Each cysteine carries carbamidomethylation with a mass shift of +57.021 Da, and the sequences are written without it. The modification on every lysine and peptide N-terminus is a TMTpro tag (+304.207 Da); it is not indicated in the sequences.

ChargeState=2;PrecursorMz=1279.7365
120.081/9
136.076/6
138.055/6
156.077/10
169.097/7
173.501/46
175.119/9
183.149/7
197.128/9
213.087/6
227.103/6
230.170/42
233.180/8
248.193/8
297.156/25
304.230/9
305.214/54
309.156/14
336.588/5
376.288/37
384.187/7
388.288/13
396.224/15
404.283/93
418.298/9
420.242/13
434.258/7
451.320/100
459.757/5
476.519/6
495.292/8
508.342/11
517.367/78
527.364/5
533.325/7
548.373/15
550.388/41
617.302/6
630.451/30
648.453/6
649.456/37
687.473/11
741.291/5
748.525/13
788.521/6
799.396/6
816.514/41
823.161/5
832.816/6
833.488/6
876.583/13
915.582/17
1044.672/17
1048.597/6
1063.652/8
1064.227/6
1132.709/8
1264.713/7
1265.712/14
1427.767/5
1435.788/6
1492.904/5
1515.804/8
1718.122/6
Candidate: VILGEVFSDYSPAQVVVK 0.99
Molecular formula: C107[13C]14H194N22[15N]4O33
Share of listed intensity explained: 64%
Observed mass: 2557.458 Da
Residues whose order the peaks leave open: F7-D9, P12-A13
Peak assignments: 120.081 immonium F, 136.076 immonium Y, 169.097 int PA, 297.156 int PAQ, 305.214 cleaved tag, 376.288 a1, 384.187 int SPAQ, 396.224 int PAQV, 404.283 b1, 451.320 y1, 495.292 int PAQVV, 517.367 b2, 550.388 y2, 630.451 b3, 649.456 y3, 687.473 b4, 748.525 y4, 788.521 a5, 816.514 b5, 876.583 y5, 915.582 b6, 1044.672 y7, 1264.713 b9, 1427.767 b10

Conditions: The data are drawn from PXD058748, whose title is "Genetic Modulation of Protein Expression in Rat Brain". The sample derives from Rattus norvegicus. Conditions of this sample: material: whole brain. Proteolysis: trypsin. The fragmentation method was HCD, and the measurements were made on Orbitrap Fusion.